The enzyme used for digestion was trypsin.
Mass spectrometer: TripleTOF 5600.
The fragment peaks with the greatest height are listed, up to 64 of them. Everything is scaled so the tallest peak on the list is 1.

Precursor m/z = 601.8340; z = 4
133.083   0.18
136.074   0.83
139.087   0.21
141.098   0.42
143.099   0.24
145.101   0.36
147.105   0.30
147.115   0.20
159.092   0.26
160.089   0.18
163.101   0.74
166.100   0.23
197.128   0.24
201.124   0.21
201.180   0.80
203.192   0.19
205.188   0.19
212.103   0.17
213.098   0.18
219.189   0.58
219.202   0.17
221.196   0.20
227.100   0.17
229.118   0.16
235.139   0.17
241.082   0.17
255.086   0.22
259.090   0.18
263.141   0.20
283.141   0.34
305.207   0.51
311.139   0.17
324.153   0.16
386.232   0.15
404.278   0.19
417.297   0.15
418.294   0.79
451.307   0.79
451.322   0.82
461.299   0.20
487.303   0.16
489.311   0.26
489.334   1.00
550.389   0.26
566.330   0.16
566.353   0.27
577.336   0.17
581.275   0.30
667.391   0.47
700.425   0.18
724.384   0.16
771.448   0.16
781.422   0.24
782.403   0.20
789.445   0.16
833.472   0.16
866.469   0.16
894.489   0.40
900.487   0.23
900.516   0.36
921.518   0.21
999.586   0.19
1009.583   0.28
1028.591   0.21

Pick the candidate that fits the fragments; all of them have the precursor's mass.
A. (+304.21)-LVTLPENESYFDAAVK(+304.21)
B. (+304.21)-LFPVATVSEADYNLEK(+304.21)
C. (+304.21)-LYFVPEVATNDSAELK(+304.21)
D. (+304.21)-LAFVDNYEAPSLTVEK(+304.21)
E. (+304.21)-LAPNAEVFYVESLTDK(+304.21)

E fits best. Looking at matched b and y ions, we get 4 for A, 2 for B, 2 for C, 3 for D and 8 for E.

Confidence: 0.99
Ions assigned: immonium Y (136.074) | int APN (283.141) | b1 (418.294) | y1 (451.322) | b2 (489.334) | y2 (566.353) | y3 (667.391) | b4 (700.425) | b6 (900.516) | b7 (999.586)